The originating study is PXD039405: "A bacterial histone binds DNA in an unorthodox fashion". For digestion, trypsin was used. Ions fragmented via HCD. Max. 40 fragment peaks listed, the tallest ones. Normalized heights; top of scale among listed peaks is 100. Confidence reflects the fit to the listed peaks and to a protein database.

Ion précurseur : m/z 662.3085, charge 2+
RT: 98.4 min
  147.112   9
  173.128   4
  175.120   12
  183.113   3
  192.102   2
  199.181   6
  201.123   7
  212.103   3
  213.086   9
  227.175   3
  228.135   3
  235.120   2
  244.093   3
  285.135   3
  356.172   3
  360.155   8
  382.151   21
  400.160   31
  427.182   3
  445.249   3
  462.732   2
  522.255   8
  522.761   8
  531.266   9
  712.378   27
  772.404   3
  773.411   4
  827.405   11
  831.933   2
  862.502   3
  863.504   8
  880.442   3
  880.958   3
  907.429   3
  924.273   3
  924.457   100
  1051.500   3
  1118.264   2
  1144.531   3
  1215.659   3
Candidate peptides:
- DFHPDFIYNR (secure)
Formula: C62H82N16O17 | Precursor error: -1.5 ppm | Species: Bdellovibrio bacteriovorus | Measured neutral mass: 1322.602 Da | Order not shown by the fragments: D1-F2, F6-N9
Fragment ions: y1 (175.120), y5 (712.378), y6 (827.405), y7 (924.457), y7(2+) (462.732), y8(2+) (531.266), b3 (400.160), y7-NH3 (907.429), y8-H2O(2+) (522.255), b3-H2O (382.151), int PD (213.086), int HP (235.120), int FH (285.135), int PDF (360.155), y8-H2O(2+)+i (522.761)